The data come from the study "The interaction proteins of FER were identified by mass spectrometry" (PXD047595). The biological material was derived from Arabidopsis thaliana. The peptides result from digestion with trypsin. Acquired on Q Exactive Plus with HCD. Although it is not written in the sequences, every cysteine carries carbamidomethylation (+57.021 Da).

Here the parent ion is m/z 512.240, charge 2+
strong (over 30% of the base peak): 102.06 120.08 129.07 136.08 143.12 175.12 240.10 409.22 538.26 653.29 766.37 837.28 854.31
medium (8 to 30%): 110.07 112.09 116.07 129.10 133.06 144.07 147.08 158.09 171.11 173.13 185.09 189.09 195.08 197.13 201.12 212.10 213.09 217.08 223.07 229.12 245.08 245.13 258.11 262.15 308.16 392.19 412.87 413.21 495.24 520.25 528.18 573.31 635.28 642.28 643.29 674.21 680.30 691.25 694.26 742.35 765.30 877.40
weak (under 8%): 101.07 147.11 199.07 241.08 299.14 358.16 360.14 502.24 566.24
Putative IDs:
1) EQLDEFSR	high
Modifications: none | Calculated mass: 1022.4669 Da | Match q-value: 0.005 | Protein match: Cytochrome b559 subunit alpha (psbE, P56779) | Residues: 74-81 | Observed mass: 1022.465 Da | Cleavage: one end was not made by the enzyme | Stretches of unproven order: E1-Q2
Labelled peaks:
653.29,y5
538.26,y4
766.37,y6
240.10,b2-18
175.12,y1
409.22,y3
102.06,a1
120.08,imm(F)
262.15,y2
245.08,int(DE)
158.09,y1-17
520.25,y4-18
229.12,int(LD)
201.12,int(LD-28)
245.13,y2-17
258.11,b2
635.28,y5-18
392.19,y3-17
112.09,imm(R-17)
217.08,int(DE-28)
877.40,y7-17
101.07,imm(Q)
241.08,b2-17
358.16,int(LDE)